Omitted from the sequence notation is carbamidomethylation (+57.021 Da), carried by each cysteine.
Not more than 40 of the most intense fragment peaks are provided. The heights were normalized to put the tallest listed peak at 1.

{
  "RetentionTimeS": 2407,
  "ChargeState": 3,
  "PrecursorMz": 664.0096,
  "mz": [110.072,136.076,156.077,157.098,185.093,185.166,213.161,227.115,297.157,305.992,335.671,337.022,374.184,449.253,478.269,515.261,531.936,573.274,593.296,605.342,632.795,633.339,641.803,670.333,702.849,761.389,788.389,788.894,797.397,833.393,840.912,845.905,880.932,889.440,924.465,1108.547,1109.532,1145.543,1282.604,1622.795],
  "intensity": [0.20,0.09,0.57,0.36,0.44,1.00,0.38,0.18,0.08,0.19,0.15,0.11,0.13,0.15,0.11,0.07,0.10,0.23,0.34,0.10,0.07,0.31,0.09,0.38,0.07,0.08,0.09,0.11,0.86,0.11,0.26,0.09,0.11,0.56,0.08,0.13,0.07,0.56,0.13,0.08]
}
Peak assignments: 110.072 [imm H]; 136.076 [imm Y]; 156.077 [y1]; 157.098 [int(PS-CO)]; 185.093 [int(PS)]; 185.166 [a2]; 213.161 [b2]; 227.115 [y2]; 297.157 [int(PAQ)]; 335.671 [y6^2]; 374.184 [y3]; 449.253 [int(PTIH)]; 515.261 [int(PAQFA)]; 573.274 [y5]; 593.296 [y16^3]; 632.795 [y11-H2O^2]; 633.339 [int(PSPTIH)]; 641.803 [y11^2]; 670.333 [y6]; 788.389 [y14-H2O^2]; 788.894 [y14-H2O^2 13C]; 797.397 [y14^2]; 833.393 [y7]; 840.912 [y15^2]; 880.932 [y16-NH3^2]; 889.440 [y16^2]; 1145.543 [y10]; 1282.604 [y11]
Top hit: VLPSPTIHPSQYPAQFAH
Confidence: 99%
Modifications: none
Theoretical neutral mass: 1989.0108 Da
Error: -1.9 ppm
Measured neutral mass: 1989.007 Da
Residues the ladder does not order: V1-L2, P5-I7, P9-Q11, A14-Q15

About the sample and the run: The biological source of the sample is Homo sapiens. Method used for fragmentation: HCD.